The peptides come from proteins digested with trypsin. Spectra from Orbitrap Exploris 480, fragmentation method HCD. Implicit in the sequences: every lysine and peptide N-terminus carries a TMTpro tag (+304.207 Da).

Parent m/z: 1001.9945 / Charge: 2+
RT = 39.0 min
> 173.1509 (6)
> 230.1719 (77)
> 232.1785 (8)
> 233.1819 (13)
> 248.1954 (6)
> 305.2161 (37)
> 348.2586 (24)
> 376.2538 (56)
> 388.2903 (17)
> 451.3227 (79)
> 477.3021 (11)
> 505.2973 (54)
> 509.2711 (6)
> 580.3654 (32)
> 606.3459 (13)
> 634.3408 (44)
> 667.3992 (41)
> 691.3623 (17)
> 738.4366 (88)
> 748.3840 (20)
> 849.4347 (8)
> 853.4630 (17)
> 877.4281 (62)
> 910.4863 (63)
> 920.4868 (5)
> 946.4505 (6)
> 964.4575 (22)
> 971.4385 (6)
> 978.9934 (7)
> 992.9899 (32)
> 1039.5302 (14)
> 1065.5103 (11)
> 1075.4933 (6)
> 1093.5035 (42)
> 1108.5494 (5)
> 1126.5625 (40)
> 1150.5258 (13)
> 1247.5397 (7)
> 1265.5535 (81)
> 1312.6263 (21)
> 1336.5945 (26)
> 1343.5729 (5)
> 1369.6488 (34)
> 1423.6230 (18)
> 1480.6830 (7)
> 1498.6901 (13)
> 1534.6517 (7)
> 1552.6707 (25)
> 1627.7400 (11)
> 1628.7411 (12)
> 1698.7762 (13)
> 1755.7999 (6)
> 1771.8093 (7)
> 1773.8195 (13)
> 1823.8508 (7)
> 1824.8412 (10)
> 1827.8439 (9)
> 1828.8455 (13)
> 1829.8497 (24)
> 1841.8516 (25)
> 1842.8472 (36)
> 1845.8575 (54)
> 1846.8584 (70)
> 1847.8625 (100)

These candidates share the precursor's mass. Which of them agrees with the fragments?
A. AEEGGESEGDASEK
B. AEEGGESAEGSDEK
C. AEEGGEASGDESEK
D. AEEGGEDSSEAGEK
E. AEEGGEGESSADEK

Answer: A
Ion types: b and y; matched: 25 for A, 17 for B, 17 for C, 15 for D and 17 for E.

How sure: 99%
Annotated peaks:
* 305.22 = whole tag
* 348.26 = a1
* 376.25 = b1
* 451.32 = y1
* 477.30 = a2
* 505.30 = b2
* 580.37 = y2
* 606.35 = a3
* 634.34 = b3
* 667.40 = y3
* 691.36 = b4
* 738.44 = y4
* 748.38 = b5
* 849.43 = a6
* 853.46 = y5
* 877.43 = b6
* 910.49 = y6
* 946.45 = b7-H2O
* 964.46 = b7
* 992.99 = precursor-H2O^2
* 1039.53 = y7
* 1065.51 = a8
* 1075.49 = b8-H2O
* 1093.50 = b8
* 1108.55 = y8-H2O
* 1126.56 = y8
* 1150.53 = b9
* 1247.54 = b10-H2O
* 1265.55 = b10
* 1312.63 = y10
* 1336.59 = b11
* 1369.65 = y11
* 1423.62 = b12
* 1480.68 = y12-H2O
* 1498.69 = y12
* 1534.65 = b13-H2O
* 1552.67 = b13
* 1627.74 = y13
* 1628.74 = y13 iso1